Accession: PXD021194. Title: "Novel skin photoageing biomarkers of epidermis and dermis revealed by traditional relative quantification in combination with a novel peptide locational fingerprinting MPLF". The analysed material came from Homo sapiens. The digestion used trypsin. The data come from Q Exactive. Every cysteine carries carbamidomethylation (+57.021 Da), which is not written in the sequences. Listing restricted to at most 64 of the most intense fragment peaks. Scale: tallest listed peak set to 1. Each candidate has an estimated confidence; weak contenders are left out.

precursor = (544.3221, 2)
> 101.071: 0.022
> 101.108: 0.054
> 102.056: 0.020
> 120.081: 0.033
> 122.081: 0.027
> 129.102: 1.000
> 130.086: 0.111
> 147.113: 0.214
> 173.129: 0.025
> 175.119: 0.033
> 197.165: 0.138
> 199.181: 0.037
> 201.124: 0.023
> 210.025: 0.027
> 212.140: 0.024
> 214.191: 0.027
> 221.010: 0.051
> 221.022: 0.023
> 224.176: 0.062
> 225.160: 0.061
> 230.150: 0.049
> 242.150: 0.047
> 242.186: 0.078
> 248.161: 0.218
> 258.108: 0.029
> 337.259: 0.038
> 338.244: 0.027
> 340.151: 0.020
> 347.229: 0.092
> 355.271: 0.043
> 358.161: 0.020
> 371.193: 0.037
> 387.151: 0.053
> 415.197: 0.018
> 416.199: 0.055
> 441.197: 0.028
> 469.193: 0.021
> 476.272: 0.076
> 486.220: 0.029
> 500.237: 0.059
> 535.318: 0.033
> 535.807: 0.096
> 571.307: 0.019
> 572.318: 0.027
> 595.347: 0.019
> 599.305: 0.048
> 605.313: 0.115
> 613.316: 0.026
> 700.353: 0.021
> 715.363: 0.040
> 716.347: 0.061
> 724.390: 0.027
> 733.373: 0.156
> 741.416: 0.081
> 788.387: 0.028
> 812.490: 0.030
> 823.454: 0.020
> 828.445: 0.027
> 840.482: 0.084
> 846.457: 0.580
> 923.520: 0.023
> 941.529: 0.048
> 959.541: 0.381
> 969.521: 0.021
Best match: KLLQEEVTK - 0.99
Molecular formula: C48H86N12O16 | Calculated monoisotopic mass: 1086.6285 Da | Precursor mass error: +1.1 ppm | Backbone bonds with an ion: 8 of 8 | Species: Homo sapiens | Measured neutral mass: 1086.630 Da | Order not shown by the fragments: none
Annotated peaks: 147.113 [y1+], 248.161 [y2+], 347.229 [y3+], 476.272 [y4+], 605.313 [y5+], 733.373 [y6+], 846.457 [y7+], 959.541 [y8+], 242.186 [b2+], 355.271 [b3+], 741.416 [b6+], 840.482 [b7+], 941.529 [b8+], 129.102 [y1-H2O+], 130.086 [y1-NH3+], 230.150 [y2-H2O+], 715.363 [y6-H2O+], 716.347 [y6-NH3+], 828.445 [y7-H2O+], 224.176 [b2-H2O+], 225.160 [b2-NH3+], 337.259 [b3-H2O+], 338.244 [b3-NH3+], 595.347 [b5-NH3+], 724.390 [b6-NH3+], 823.454 [b7-NH3+], 923.520 [b8-H2O+], 101.108 [a1+], 214.191 [a2+], 812.490 [a7+], 535.318 [prec-H2O++], 535.807 [prec-NH3++], 173.129 [VT-CO internal], 201.124 [VT internal], 242.150 [LQ internal], 258.108 [QE internal], 340.151 [EEV-H2O internal], 358.161 [EEV internal], 371.193 [LQE internal], 387.151 [QEE internal], 486.220 [QEEV internal], 500.237 [LQEE internal], 101.071 [imm Q], 102.056 [imm E]